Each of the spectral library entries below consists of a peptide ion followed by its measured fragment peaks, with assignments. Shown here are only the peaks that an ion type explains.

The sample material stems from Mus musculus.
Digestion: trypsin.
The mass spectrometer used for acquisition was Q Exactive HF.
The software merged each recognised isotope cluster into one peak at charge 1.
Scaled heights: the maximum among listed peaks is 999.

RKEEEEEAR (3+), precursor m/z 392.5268
84.044 830 E-18 immonium
84.080 116 K-17 immonium
102.055 999 E immonium
112.086 228 R-17 immonium
134.592 69 b2-17^2
157.108 70 y1-18
158.092 165 y1-17
175.119 520 y1
198.621 150 b3-18^2
207.627 71 b3^2
229.130 126 y2-17
241.082 257 int. EE-18
246.156 831 y2
259.091 92 int. EE
268.177 101 b2-17
285.202 170 b2
336.668 73 b5^2
357.187 186 y3-18
375.197 616 y3
386.250 102 a3
396.234 321 b3-18
401.189 90 b6^2
414.245 184 b3
486.228 273 y4-18
504.240 580 y4
515.292 105 a4
525.276 270 b4-18
543.290 119 b4
615.268 176 y5-18
633.277 160 y5
654.315 79 b5-18
672.328 110 b5
1175.564 463 prec
ID confidence: very high

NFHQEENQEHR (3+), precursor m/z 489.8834
102.055 202 E immonium
110.071 999 H immonium
120.080 314 F immonium
156.592 196 y2^2
158.092 74 y1-17
175.118 539 y1
234.123 240 a2
276.630 179 y4-17^2
312.177 630 y2
381.166 111 b3-18
399.176 88 b3
441.218 228 y3
526.719 61 y8-17^2
527.234 90 b4
551.261 75 y4-18
552.245 154 y4-17
569.278 111 y4
ID confidence: very high